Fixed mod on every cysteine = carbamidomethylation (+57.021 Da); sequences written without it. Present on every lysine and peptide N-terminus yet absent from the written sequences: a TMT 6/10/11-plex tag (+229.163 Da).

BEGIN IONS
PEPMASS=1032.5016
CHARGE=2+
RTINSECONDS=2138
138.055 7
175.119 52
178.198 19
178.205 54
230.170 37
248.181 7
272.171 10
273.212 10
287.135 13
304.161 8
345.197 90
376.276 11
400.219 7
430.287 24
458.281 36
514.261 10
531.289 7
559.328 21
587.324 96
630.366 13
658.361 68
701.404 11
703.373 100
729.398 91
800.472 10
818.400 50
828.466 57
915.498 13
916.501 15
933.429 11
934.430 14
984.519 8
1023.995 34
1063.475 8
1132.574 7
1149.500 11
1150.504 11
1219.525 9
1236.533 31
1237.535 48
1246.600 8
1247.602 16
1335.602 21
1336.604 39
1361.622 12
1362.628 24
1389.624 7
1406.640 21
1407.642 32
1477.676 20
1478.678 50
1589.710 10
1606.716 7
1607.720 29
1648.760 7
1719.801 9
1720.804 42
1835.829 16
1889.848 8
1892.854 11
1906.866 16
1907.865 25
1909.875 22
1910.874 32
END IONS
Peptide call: DLEAAVSSEDDTANLER - very strong
Elemental formula: C81[13C]4H139N22[15N]O36
Calculated monoisotopic mass: 2062.9858 Da
Precursor mass error: +1.4 ppm
Species: Mus musculus
Annotated peaks: 175.12 y(1) +R | 304.16 y(2) +E | 531.29 y(4) +NL | 703.37 y(6) +TA | 818.40 y(7) +D | 933.43 y(8) +D | 1149.50 y(10) +SE | 1236.53 y(11) +S | 1335.60 y(12) +V | 1406.64 y(13) +A | 1477.68 y(14) +A | 1606.72 y(15) +E | 1719.80 y(16) +L | 345.20 b(1) +D | 458.28 b(2) +L | 587.32 b(3) +E | 658.36 b(4) +A | 729.40 b(5) +A | 828.47 b(6) +V | 915.50 b(7) +S | 1246.60 b(10) +SED | 1361.62 b(11) +D | 287.14 y(2)-NH3 | 400.22 y(3)-NH3 | 514.26 y(4)-NH3 | 1389.62 y(13)-NH3 | 984.52 b(8)-H2O | 430.29 a(2) | 559.33 a(3) | 630.37 a(4) | 701.40 a(5) | 800.47 a(6) | 1024.00 precursor-NH3 2+ | 230.17 intact tag | 916.50 b(7) M+1 | 1150.50 y(10) M+1 | 1407.64 y(13) M+1

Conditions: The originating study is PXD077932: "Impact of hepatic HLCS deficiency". Sampled organism(s): Mus musculus. Experimental condition: run type: fraction series; material: liver; genotype: Hlcs floxed; time: 24 h fasted; tmt mix: eGFP-injected control and iCre-injected Hlcs liver knockout; fraction: 1. Digestion was done with trypsin. Fragment spectra were generated by HCD and measured on Orbitrap Fusion Lumos.